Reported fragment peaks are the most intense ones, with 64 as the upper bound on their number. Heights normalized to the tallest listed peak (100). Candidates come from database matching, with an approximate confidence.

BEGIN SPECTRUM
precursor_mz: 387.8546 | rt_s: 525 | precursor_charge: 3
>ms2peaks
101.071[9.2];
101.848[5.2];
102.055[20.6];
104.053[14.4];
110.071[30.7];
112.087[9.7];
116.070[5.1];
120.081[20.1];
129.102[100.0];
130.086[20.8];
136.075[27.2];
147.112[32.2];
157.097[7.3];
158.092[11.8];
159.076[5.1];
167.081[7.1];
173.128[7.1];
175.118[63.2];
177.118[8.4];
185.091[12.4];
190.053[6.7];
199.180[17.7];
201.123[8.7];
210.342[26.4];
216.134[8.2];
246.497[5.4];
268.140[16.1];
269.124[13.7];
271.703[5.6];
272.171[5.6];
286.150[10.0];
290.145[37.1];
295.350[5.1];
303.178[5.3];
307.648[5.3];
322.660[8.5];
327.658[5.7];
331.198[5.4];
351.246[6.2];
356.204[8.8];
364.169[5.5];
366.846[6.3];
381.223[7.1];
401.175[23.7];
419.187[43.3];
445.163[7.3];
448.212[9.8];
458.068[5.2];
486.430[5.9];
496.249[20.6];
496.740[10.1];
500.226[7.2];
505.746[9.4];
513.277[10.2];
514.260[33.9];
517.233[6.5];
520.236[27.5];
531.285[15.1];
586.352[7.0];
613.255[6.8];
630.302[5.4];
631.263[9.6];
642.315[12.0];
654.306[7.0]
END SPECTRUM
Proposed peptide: ERIDQTEDR (99%)
Formula: C45H76N16O20
Mass error: -0.2 ppm
Protein match: Tropomyosin-1-like (LOC116306804, A0A6P8J419)
Location: 19-27
Observed mass: 1160.542 Da
Stretches of unproven order: E1-R2, I3-D4
Fragment matches: 101.071 is imm(Q), 102.055 is a1, 112.087 is imm(R-17), 158.092 is y1-17, 175.118 is y1, 268.140 is b2-18, 269.124 is b2-17, 286.150 is b2, 290.145 is y2, 381.223 is b3-18, 401.175 is y3-18, 419.187 is y3, 496.249 is b4-18, 513.277 is internal RIDQ, 514.260 is b4, 520.236 is y4, 631.263 is y5-17, 642.315 is b5

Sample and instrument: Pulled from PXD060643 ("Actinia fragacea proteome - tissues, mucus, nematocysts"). This one is from Actinia fragacea. The sample: material: nematocysts; extract: SDT buffer protein extract, trypsin digest. Cleavage enzyme: trypsin. Acquisition instrument: Q Exactive HF.